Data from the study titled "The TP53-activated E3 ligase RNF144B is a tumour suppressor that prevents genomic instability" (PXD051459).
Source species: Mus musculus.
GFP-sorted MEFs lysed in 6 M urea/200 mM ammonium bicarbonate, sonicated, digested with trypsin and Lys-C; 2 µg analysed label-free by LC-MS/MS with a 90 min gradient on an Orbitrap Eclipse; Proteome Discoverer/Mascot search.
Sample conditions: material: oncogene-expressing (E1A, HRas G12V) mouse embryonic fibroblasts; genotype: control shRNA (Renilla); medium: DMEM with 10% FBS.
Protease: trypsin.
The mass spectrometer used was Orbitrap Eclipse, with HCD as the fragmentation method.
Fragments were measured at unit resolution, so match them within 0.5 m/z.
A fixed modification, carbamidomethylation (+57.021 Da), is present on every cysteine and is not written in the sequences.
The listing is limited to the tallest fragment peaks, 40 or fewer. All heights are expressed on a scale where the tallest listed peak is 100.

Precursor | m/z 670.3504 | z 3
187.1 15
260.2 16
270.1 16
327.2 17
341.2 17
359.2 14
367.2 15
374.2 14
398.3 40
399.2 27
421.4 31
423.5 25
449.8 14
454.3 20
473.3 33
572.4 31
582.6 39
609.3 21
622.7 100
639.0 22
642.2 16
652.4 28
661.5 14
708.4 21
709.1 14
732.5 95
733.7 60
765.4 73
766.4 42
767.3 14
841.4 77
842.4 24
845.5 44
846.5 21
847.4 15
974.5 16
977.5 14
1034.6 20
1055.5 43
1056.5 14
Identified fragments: {"y2 +IK": 260.2, "y7": 841.4, "y7 2+": 421.4, "b3 +(-17.03)-QCS": 359.2, "b9": 1055.5, "b3-H2O": 341.2, "y7 M+1": 842.4, "b9 M+1": 1056.5}
Best match: (-17.03)-QCSLKPTQEIPQDLQIK
Certainty: probable, 90%
Other contenders: n/a
Modifications: cyclisation to pyroglutamate on the N-terminus
Molecular formula: C87H145N23O29S
Calculated monoisotopic mass: 2008.0299 Da
Intensity explained: 20%
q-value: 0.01
From protein: Mixed lineage kinase domain-like protein (Mlkl, Q9D2Y4)
Position in protein: 168-184